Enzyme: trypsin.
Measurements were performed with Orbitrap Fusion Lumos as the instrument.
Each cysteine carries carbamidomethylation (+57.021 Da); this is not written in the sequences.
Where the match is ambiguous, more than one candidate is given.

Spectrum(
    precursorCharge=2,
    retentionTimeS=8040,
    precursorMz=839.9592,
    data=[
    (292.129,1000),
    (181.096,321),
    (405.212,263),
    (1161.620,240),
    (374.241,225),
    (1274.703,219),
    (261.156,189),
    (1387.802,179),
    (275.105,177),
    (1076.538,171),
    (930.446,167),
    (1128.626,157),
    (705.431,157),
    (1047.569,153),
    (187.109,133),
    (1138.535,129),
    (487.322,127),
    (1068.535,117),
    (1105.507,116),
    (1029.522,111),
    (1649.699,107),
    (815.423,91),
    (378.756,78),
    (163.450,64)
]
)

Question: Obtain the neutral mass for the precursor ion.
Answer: 1677.904 Da = 2 × (m/z − 1.00728).

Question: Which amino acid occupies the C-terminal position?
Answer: Lysine [K].

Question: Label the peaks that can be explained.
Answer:
ion	m/z
y2	261.156
y3	374.241
y4	487.322
y6	705.431
y9	1047.569
y10	1161.620
y11	1274.703
y12	1387.802
b2	292.129
b3	405.212
b2-NH3	275.105

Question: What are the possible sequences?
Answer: YQILNNEVFAILNK - 99%

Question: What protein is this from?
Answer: Cytoplasmic FMR1-interacting protein 2 (CYFIP2, Q96F07), residues 1235 to 1248.